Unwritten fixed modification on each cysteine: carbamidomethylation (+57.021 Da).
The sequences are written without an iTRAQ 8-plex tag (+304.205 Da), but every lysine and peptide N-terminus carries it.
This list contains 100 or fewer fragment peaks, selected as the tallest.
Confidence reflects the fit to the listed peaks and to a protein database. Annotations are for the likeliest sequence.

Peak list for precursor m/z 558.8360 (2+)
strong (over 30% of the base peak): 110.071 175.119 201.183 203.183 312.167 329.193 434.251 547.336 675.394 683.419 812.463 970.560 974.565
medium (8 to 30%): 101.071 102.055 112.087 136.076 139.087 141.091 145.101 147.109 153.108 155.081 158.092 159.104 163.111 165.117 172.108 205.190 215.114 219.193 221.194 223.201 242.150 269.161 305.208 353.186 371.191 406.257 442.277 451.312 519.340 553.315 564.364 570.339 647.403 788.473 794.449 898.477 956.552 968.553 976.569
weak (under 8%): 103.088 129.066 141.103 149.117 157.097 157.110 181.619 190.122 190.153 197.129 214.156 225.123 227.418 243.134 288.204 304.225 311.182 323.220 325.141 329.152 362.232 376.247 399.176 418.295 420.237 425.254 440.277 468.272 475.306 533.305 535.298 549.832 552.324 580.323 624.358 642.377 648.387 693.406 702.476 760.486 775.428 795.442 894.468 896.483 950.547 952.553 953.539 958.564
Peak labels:
175.119  y1 +R
329.193  y3 +PG
442.277  y4 +I
570.339  y5 +Q
683.419  y6 +L
434.251  b1 +E
547.336  b2 +L
675.394  b3 +Q
788.473  b4 +I
158.092  y1-NH3
215.114  y2-NH3
311.182  y3-H2O
312.167  y3-NH3
425.254  y4-NH3
553.315  y5-NH3
406.257  a1
519.340  a2
647.403  a3
760.486  a4
549.832  precursor-H2O^2+
101.071  Q immonium
102.055  E immonium
112.087  R-NH3 immonium
Putative peptide: ELQIPGR
Certainty: moderate, 75%
Other candidates: ELQLPGR (very low, 15%)
These differ only by I and L, which have the same mass.
Precursor neutral mass: 1115.657 Da

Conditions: Species sampled: Capra hircus. Sample details: strain: Anhui white goat; material: ovary; itraq mix: prepubertal and pubertal ovaries. Proteolysis: trypsin. Instrument | Q Exactive HF.